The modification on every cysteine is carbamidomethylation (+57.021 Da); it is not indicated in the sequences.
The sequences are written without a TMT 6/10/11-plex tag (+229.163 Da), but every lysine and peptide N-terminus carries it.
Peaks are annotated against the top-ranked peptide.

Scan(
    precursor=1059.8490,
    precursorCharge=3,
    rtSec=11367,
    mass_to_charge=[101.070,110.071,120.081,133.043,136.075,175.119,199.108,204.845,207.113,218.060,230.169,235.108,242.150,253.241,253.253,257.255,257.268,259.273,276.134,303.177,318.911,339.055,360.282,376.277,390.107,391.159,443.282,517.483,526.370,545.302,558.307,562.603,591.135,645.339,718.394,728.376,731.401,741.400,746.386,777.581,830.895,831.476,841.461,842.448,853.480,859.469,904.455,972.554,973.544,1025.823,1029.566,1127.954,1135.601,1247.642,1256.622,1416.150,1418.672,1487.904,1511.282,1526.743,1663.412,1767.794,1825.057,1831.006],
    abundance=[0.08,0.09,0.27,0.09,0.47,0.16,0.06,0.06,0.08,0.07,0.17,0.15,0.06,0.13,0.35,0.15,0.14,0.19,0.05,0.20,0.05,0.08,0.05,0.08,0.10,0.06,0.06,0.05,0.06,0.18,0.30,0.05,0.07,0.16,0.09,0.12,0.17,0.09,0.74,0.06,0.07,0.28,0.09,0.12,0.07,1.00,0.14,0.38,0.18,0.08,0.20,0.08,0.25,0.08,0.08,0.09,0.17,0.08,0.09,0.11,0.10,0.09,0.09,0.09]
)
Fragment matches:
175.119,y1 +R
303.177,y2 +Q
545.302,y4 +IE
731.401,y6 +SV
1135.601,y9 +YLQ
443.282,b2 +VN
558.307,b3 +D
645.339,b4 +S
746.386,b5 +T
859.469,b6 +I
972.554,b7 +I
1029.566,b8 +G
1418.672,b12
1767.794,b15 +YAD
1416.150,y25-H2O(2+)
728.376,b5-H2O
841.461,b6-H2O
842.448,b6-NH3
718.394,a5
831.476,a6
207.113,internal-YA-CO
218.060,internal-GC
235.108,internal-YA
242.150,internal-LQ
276.134,internal-FQ
390.107,internal-CGGD
391.159,internal-DFQ
101.070,Imm-Q
120.081,Imm-F
133.043,Imm-C(cam)
136.075,Imm-Y
230.169,tag ion
Assignment: VNDSTIIGCGGDYADFQYLQSVIEQR
Estimated confidence: very high, 98%
Molecular formula: C135[13C]4H214N35[15N]O47S
Theoretical neutral mass: 3176.5287 Da
Error: -1.1 ppm
Share of listed intensity explained: 67%
Cleavages seen: 14 of 25
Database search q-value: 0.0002
From protein: Proteasome subunit beta (MGAL_10B037470, A0A8B6BMX1)
Organism: Mytilus galloprovincialis

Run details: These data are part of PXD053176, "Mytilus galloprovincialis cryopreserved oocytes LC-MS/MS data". Material from Mytilus galloprovincialis was analysed. Conditions of this sample: material: oocytes; multiplexed conditions: seawater control, DMSO 1.5 M, ethylene glycol 1.5 M, each cryoprotectant with flash freezing or monitored slow freezing; fraction: 5. The peptides come from proteins digested with trypsin. Instrument | LTQ Orbitrap Elite.